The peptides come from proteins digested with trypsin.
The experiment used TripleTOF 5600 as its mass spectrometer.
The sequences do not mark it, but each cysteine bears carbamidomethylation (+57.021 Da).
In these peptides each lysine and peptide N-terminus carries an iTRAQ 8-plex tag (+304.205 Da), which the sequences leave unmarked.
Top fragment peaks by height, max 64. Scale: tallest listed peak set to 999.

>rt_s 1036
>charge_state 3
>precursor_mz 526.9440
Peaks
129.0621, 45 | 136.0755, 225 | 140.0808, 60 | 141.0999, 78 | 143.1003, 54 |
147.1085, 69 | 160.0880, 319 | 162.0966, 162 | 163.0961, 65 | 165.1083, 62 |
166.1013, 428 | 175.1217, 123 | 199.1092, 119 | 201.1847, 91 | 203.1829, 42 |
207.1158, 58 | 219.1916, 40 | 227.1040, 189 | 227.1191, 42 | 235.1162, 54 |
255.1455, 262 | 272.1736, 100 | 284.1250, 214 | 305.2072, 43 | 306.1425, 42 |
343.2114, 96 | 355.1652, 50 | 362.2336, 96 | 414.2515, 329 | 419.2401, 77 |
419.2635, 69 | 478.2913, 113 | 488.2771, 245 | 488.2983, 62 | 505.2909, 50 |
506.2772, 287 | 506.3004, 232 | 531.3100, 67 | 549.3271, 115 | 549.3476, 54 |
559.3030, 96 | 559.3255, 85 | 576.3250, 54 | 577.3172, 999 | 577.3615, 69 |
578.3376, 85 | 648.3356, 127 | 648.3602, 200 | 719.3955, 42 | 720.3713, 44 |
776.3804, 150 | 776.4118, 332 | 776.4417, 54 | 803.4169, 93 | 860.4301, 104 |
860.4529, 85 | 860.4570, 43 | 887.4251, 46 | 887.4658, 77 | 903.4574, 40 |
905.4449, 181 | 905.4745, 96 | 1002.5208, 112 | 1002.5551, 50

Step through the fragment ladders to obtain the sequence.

The precursor is at m/z 526.9440, its charge is 3+, and its neutral mass is 1577.810 Da.

We read the y series from the C-terminus, starting from water plus a proton (19.018):
y1 175.1217: +156.1039 = R
y2 272.1736: +97.0519 = P
y3 343.2114: +71.0378 = A
y4 414.2515: +71.0401 = A
y6 648.3356: +234.0841 = tentatively A + Y, or F + S, or M(+15.99) + S, order unknown
y(n) 776.4118: +128.0762 = tentatively Q, or A + G, order unknown
y(n) 905.4449: +129.0331 = E
From the last y ion up to MH+: 673.37 = unidentified residues

b series (read from the N-terminus; start 1.007, a proton):
b1 362.2336: +361.2263 = G with the terminal +304.21
b2 419.2635: +57.0299 = G
b3 506.3004: +87.0369 = S
b(n) 803.4169: +297.1165 = unidentified residues
b(n) 860.4529: +57.0360 = G
b(n) 1002.5208: +142.0679 = maybe A + A

Across the two ladders, b 506.3004 to the complement of y 905.4449: 168.08 = tentatively A + P, order unknown
Across the two ladders, b 860.4529 to the complement of y 648.3356: 71.04 = A
Across the two ladders, b 1002.5208 to the complement of y 648.3356: 71.03 = A
Across the two ladders, b 1002.5208 to the complement of y 414.2515: 163.05 = Y

Partial sequence: GGS<gap 168.08>EGAAYAAPR.

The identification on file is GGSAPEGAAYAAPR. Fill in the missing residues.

168.08: AP, 168.090 by calculation
Whole peptide: calculated 1577.810 Da, measured 1577.810.

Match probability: 0.99
Assigned peaks: 175.12 is y1, 272.17 is y2, 343.21 is y3, 414.25 is y4, 648.34 is y6, 719.40 is y7, 776.41 is y8, 905.44 is y9, 362.23 is b1, 419.26 is b2, 506.30 is b3, 577.32 is b4, 803.42 is b6, 860.45 is b7, 1002.52 is b9, 255.15 is y2-NH3, 887.43 is y9-H2O, 488.28 is b3-H2O, 559.30 is b4-H2O, 478.29 is a3, 199.11 is internal-PE-CO, 227.10 is internal-PE, 284.13 is internal-PEG, 355.17 is internal-APEG, 136.08 is Y immonium